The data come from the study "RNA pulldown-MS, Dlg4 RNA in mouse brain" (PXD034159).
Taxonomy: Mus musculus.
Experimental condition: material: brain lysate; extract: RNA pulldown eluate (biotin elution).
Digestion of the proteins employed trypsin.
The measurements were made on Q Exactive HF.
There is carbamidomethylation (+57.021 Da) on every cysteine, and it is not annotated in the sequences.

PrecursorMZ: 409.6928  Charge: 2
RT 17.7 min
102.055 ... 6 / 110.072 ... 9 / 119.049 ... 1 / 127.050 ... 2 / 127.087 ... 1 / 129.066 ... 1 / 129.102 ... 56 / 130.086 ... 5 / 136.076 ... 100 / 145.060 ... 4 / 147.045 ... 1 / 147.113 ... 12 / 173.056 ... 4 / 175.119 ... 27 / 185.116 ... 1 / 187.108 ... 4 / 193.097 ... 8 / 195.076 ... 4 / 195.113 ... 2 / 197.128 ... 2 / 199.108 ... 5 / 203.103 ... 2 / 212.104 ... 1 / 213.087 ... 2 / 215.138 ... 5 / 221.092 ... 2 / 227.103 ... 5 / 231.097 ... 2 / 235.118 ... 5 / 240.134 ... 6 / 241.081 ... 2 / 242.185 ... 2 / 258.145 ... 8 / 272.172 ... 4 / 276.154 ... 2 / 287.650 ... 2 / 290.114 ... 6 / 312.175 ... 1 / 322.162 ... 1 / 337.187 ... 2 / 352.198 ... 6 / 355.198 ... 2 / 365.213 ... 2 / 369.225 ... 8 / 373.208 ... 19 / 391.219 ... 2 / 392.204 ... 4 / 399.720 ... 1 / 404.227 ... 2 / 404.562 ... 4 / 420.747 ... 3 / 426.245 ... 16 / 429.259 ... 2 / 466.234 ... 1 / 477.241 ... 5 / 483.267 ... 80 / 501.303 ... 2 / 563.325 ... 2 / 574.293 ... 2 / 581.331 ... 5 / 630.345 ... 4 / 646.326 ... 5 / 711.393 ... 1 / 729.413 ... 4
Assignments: {"136.076": "immonium Y", "145.060": "a2", "173.056": "b2", "175.119": "y1", "193.097": "int. GY-28", "195.113": "int. PP", "212.104": "int. GGP", "221.092": "int. GY", "272.172": "y2", "352.198": "y3-17", "369.225": "y3", "426.245": "y4", "483.267": "y5", "646.326": "y6"}
Leading candidate: DGYGGPPR
How sure: confident
Elemental formula: C35H51N11O12; Monoisotopic mass: 817.3719 Da; Mass error: -1.0 ppm; Matched intensity: 54%; Bonds covered: 6 of 7; Source protein: RNA-binding motif protein, X chromosome (Rbmx, Q9WV02); Location: 188-195; Organism: Mus musculus; Precursor neutral mass: 817.371 Da; Order not fixed by the main ion series: D1-G2
Likely interfering peptide: EEIKVEKPEK/3 at m/z 410.23, with y1 147.113, y2 276.154, y3 373.208, y4 501.303, y5 630.345, y6 729.413